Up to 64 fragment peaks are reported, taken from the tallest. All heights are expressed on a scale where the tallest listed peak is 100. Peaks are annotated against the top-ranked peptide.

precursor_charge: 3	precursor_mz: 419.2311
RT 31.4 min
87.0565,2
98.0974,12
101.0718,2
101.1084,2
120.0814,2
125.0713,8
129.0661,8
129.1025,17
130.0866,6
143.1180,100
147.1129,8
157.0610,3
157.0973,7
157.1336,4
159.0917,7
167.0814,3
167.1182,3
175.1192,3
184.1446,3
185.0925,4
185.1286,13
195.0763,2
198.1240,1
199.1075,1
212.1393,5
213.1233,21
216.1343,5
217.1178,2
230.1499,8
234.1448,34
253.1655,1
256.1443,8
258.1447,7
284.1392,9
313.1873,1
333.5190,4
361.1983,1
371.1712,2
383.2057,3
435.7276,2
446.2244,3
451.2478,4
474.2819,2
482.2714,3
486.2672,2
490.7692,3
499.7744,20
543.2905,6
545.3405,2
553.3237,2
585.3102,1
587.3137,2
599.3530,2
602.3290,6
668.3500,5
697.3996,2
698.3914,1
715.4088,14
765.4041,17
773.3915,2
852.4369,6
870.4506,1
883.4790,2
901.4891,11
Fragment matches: 147.1129 (y1+), 234.1448 (y2+), 446.2244 (y4+), 602.3290 (y5+), 715.4088 (y6+), 901.4891 (y7+), 451.2478 (y7++), 499.7744 (y8++), 333.5190 (y8+++), 543.2905 (y9++), 258.1447 (b2+), 129.1025 (y1-H2O+), 130.0866 (y1-NH3+), 216.1343 (y2-H2O+), 217.1178 (y2-NH3+), 697.3996 (y6-H2O+), 883.4790 (y7-H2O+), 490.7692 (y8-H2O++), 143.1180 (a1+), 230.1499 (a2+), 157.0973 (internal-SP-CO), 167.0814 (internal-SP-H2O), 185.0925 (internal-SP), 256.1443 (internal-PW-CO), 284.1392 (internal-PW), 371.1712 (internal-SPW), 482.2714 (internal-IRPD), 553.3237 (internal-PWIR), 765.4041 (internal-PWIRPD), 101.1084 (K immonium), 159.0917 (W immonium)
Peptide call: (+57.02)-LSPWIRPDSK - highly likely, 85% or other - less likely, 15%
Calculated mass: 1254.6721 Da | Share of listed intensity explained: 71% | Species: Homo sapiens | Order not shown by the fragments: P7-D8

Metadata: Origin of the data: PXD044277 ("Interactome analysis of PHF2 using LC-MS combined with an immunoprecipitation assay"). Species: Homo sapiens. Experimental condition: strain: HepG2; material: cells; genotype: overexpression of Flag/SBP-tagged PHF2; extract: anti-Flag affinity pull-down; treatment: bait: Flag/SBP-PHF2. For digestion, trypsin was used. Instrument used: Q Exactive. Fragmentation used: HCD.